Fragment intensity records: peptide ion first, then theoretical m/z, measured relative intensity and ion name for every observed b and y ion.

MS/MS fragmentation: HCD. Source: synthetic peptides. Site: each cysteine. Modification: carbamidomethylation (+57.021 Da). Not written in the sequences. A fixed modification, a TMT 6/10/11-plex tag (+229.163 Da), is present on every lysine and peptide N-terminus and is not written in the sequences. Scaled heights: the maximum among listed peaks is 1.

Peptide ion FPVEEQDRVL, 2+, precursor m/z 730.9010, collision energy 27
	231.170/0.040 = y2
	377.239/1.000 = b1
	387.271/0.390 = y3
	502.298/0.020 = y4
	542.785/0.060 = y9++
	573.360/0.070 = b3
	615.819/0.390 = b8++
	630.357/0.120 = y5
	665.354/0.240 = b9++
	702.402/0.170 = b4
	759.400/0.160 = y6
	831.445/0.120 = b5
	888.442/0.020 = y7
	959.504/0.030 = b6
	1074.531/0.190 = b7
	1084.563/0.660 = y9

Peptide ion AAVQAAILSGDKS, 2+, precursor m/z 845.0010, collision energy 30
	301.207/0.350 = b1
	372.244/0.530 = b2
	463.308/1.000 = y2
	471.313/0.640 = b3
	578.335/0.050 = y3
	599.371/0.500 = b4
	635.356/0.220 = y4
	670.409/0.390 = b5
	722.388/0.400 = y5
	741.446/0.450 = b6
	792.480/0.270 = b12++
	835.472/0.440 = y6
	854.530/0.440 = b7
	948.556/0.190 = y7
	967.614/0.160 = b8
	1019.593/0.230 = y8
	1054.646/0.080 = b9
	1090.631/0.230 = y9
	1218.689/0.170 = y10
	1226.694/0.190 = b11
	1317.758/0.080 = y11
	1388.795/0.070 = y12

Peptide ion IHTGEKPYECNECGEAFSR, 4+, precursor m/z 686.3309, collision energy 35
	175.119/0.190 = y1
	240.660/0.080 = b2++
	262.151/0.120 = y2
	291.184/0.060 = b3++
	319.695/0.050 = b4++
	343.254/0.260 = b1
	375.566/0.270 = b6+++
	384.216/0.130 = b5++
	407.917/0.090 = b7+++
	409.219/0.160 = y3
	462.271/0.070 = b8+++
	480.257/0.380 = y4
	480.313/0.150 = b2
	505.285/0.160 = b9+++
	558.629/0.050 = b10+++
	562.845/1.000 = b6++
	581.361/0.050 = b3
	596.643/0.040 = b11+++
	609.299/0.140 = y5
	611.371/0.020 = b7++
	639.657/0.020 = b12+++
	666.321/0.670 = y6
	692.903/0.140 = b8++
	757.424/0.290 = b9++
	767.425/0.130 = b5
	826.351/0.520 = y7
	837.440/0.070 = b10++
	894.461/0.120 = b11++
	955.394/0.150 = y8
	958.982/0.070 = b12++
	1069.437/0.080 = y9
	1229.467/0.050 = y10